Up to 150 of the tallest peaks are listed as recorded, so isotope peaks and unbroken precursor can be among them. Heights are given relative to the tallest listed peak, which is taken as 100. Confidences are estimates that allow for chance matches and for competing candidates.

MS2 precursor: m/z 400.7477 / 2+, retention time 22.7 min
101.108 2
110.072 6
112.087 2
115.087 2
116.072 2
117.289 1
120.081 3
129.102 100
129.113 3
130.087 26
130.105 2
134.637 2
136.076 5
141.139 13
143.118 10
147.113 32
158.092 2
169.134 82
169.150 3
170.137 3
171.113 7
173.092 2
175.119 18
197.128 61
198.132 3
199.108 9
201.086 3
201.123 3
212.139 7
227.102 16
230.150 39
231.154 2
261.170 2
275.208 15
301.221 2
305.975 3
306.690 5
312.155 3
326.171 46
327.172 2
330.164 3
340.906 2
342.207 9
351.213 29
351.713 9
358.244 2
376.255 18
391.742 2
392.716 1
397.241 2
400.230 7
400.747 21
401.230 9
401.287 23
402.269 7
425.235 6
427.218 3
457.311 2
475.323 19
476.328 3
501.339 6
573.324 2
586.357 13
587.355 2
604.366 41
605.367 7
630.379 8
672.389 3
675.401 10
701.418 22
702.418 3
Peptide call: [Delta:H(2)C(2)]-VAEVTKK 0.75
Neutral mass: 799.481 Da
Annotated peaks: 101.108 -> imm. K | 129.102 -> y1-18 | 130.087 -> y1-17 | 130.105 -> y1-18 M+1 | 147.113 -> y1 | 169.134 -> a2 | 170.137 -> a2 M+1 | 173.092 -> internal-AE-28 | 197.128 -> b2 | 198.132 -> b2 M+1 | 201.086 -> internal-AE | 201.123 -> internal-VT | 212.139 -> internal-TK-18 | 230.150 -> internal-TK | 231.154 -> internal-TK M+1 | 275.208 -> y2 | 312.155 -> internal-EVT-18 | 326.171 -> b3 | 327.172 -> b3 M+1 | 330.164 -> internal-EVT | 358.244 -> y3-18 | 376.255 -> y3 | 391.742 -> prec-18^2 | 397.241 -> a4 | 400.747 -> prec^2 | 425.235 -> b4 | 457.311 -> y4-18 | 475.323 -> y4 | 476.328 -> y4 M+1 | 586.357 -> y5-18 | 587.355 -> y5-18 M+1 | 604.366 -> y5 | 605.367 -> y5 M+1 | 675.401 -> y6

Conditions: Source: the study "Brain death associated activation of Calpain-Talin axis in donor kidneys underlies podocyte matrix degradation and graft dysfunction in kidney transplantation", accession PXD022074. Organism: Homo sapiens. The digestion used trypsin. The instrument was Q Exactive HF.